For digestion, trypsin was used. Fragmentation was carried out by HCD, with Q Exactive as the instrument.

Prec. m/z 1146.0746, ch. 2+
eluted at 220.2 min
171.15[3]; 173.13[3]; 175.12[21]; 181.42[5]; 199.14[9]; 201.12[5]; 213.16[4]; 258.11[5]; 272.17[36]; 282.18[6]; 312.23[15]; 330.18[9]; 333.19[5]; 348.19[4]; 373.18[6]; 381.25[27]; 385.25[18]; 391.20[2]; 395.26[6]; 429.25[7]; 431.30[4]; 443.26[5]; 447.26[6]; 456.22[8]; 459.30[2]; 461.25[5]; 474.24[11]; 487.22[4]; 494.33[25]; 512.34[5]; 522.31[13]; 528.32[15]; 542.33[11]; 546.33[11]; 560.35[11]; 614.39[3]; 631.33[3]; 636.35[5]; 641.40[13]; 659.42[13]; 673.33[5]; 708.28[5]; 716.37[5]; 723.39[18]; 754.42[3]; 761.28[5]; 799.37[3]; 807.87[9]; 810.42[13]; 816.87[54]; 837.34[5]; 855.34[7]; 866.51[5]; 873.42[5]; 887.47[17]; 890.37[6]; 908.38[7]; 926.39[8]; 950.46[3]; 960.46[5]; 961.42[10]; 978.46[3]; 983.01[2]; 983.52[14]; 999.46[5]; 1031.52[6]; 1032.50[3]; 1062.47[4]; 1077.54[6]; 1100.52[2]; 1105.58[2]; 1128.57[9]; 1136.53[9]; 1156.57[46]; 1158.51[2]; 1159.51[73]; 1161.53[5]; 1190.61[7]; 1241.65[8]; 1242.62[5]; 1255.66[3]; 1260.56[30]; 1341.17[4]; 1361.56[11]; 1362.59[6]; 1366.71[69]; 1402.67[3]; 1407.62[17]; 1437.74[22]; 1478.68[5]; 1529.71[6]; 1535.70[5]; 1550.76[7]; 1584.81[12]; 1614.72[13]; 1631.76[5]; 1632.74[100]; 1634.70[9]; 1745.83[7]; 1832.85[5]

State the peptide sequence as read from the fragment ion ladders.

In neutral form, the 2+ precursor at m/z 1146.0746 has a mass of 2290.135 Da.

Reading the y ions from the C-terminus, with water plus a proton (19.018) as the start:
y1 175.12: +156.10 = R
y2 272.17: +97.05 = P
y3 385.25: +113.08 = L/I
y4 522.31: +137.06 = H
y5 636.35: +114.04 = N
y6 723.39: +87.04 = S
y7 810.42: +87.03 = S
y8 961.42: +151.00 = C(+47.98)
y9 1062.47: +101.05 = T
y10 1159.51: +97.04 = P
y11 1260.56: +101.05 = T
y12 1407.62: +147.06 = F
y13 1478.68: +71.06 = A
y14 1535.70: +57.02 = G
y15 1632.74: +97.04 = P
y16 1745.83: +113.09 = L/I
y17 1832.85: +87.02 = S
What is left from the last y ion to MH+: 458.29 = an unassigned stretch

The b ions, taken from the N-terminus, build up from a proton (1.007):
b2 199.14: +198.13 = maybe V + V
b3 312.23: +113.09 = L/I
b4 459.30: +147.07 = F
b5 546.33: +87.03 = S
b6 659.42: +113.09 = L/I

Combined: (198.13 Da)LFSLPGAFTPTC[+47.9847]SSNHLPR. These steps give only the mass of each gap. Read L as L or I.

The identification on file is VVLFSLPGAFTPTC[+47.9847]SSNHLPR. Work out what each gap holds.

Gap 198.13 -> VV (198.137)
Its calculated mass is 2290.142 Da, and the precursor gives 2290.135.

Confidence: fairly confident, 90%
Fragment ions: 175.12: y1, 272.17: y2, 385.25: y3, 522.31: y4, 636.35: y5, 723.39: y6, 810.42: y7, 961.42: y8, 1062.47: y9, 1159.51: y10, 1260.56: y11, 1407.62: y12, 1478.68: y13, 1535.70: y14, 1632.74: y15, 816.87: y15²⁺, 1745.83: y16, 873.42: y16²⁺, 1832.85: y17, 199.14: b2, 312.23: b3, 459.30: b4, 546.33: b5, 659.42: b6, 1614.72: y15-H2O, 807.87: y15-H2O²⁺, 528.32: b5-H2O, 641.40: b6-H2O, 866.51: b9-H2O, 1550.76: b15-H2O, 171.15: a2, 431.30: a4, 173.13: int SL-CO, 201.12: int SL, 213.16: int VL, 330.18: int LFS-H2O, 348.19: int LFS, 373.18: int PGAF, 447.26: int VLFS, 474.24: int PGAFT